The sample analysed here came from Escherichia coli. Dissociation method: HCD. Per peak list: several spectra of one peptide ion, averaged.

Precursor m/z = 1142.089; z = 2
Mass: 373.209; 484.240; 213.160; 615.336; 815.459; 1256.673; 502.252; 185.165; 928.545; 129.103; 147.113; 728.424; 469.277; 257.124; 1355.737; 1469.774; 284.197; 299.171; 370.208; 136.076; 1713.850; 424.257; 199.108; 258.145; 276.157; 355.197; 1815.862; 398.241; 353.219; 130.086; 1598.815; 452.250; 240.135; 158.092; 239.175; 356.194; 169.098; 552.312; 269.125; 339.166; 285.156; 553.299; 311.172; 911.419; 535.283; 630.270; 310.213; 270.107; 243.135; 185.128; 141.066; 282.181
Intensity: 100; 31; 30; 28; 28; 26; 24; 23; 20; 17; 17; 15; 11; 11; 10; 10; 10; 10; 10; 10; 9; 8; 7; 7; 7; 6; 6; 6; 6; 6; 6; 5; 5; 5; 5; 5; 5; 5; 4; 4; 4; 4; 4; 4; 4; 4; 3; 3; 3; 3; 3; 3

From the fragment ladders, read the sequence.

The precursor is at m/z 1142.089, its charge is 2+, and its neutral mass is 2282.163 Da.

y fragments, read from the C-terminus, starting with one water and one proton (19.018):
y1 147.113: +128.095 = K
y2 276.157: +129.044 = E
y3 373.209: +97.052 = P
y4 502.252: +129.043 = E
y5 615.336: +113.084 = L/I
y6 728.424: +113.088 = L/I
y7 815.459: +87.035 = S
y(n) 1256.673: +441.214 = an unread stretch
y(n) 1355.737: +99.064 = V
y(n) 1469.774: +114.037 = N
y(n) 1598.815: +129.041 = E
y(n) 1713.850: +115.035 = D
The gap from the last y ion to the whole peptide (MH+) is 569.32, which corresponds to an unread stretch

The b series is read from the N-terminus and starts from a proton (1.007):
b2 213.160: +212.153 = possibly L/I + V
b3 284.197: +71.037 = A
b4 398.241: +114.044 = N
b5 469.277: +71.036 = A

Joining the ladders at b 469.277 and y 1713.850: 101.05 = T

That gives <212.153>ANATDENV<441.214>SLLEPEK; these steps do not settle the rest. L stands for leucine or isoleucine, which have the same mass.

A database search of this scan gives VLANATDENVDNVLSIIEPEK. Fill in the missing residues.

VL accounts for the 212.153 gap (calc. 212.152).
DNVL accounts for the 441.214 gap (calc. 441.222).
Total: 2282.164 Da calculated, 2282.163 Da from the precursor.

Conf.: 0.99
Peak assignments: 129.103 = y1-H2O, 130.086 = y1-NH3, 147.113 = y1, 185.128 = LA internal, 185.165 = a2, 213.160 = b2, 243.135 = IE internal, 257.124 = ANA internal, 258.145 = y2-H2O, 276.157 = y2, 284.197 = b3, 299.171 = LAN internal, 355.197 = y3-H2O, 370.208 = LANA internal, 373.209 = y3, 398.241 = b4, 452.250 = b5-NH3, 469.277 = b5, 484.240 = y4-H2O, 502.252 = y4, 552.312 = b6-H2O, 553.299 = b6-NH3, 615.336 = y5, 728.424 = y6, 815.459 = y7, 911.419 = b9-NH3, 1256.673 = y11, 1355.737 = y12, 1469.774 = y13, 1598.815 = y14, 1713.850 = y15